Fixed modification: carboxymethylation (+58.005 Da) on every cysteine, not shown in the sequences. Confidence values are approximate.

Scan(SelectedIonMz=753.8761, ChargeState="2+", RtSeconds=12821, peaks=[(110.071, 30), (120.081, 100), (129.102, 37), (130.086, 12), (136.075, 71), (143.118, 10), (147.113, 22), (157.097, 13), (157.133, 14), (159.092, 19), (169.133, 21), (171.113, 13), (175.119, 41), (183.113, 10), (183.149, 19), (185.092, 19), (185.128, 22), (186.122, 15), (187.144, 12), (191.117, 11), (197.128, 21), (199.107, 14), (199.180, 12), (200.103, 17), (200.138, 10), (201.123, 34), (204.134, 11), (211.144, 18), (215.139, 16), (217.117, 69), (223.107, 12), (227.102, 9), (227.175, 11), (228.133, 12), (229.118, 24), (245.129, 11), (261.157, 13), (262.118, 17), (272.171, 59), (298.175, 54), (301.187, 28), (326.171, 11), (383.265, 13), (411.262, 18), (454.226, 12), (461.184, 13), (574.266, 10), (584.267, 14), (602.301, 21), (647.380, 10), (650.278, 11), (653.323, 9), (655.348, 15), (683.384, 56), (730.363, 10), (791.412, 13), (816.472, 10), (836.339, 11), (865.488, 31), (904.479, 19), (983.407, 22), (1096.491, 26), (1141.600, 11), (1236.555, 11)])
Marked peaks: 120.081 is Imm-F, 298.175 is b3+, 129.102 is y1-H2O+, 1096.491 is y9+, 147.113 is y1+, 983.407 is y8+, 185.092 is b2+, 411.262 is b4+, 157.097 is a2+, 261.157 is y2+, 383.265 is a4+, 130.086 is y1-NH3+, 650.278 is y5+, 836.339 is y7+, 653.323 is y11-NH3++
Candidates:
  SPLIIFADCDLNK (confidence 99%)
Mods: only the fixed ones
Formula: C67H107N15O22S
Share of listed intensity explained: 28%
Bond coverage: 8 of 12
Observed mass: 1505.738 Da

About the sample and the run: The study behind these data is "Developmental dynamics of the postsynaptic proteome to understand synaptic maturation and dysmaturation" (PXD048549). The study's record names Callithrix jacchus and Mus musculus. Conditions of this sample: health: normal; time: adult; extract: postsynaptic density fraction. The protease used was trypsin. The peptide ions were fragmented by HCD; the mass spectrometer was Q Exactive HF-X.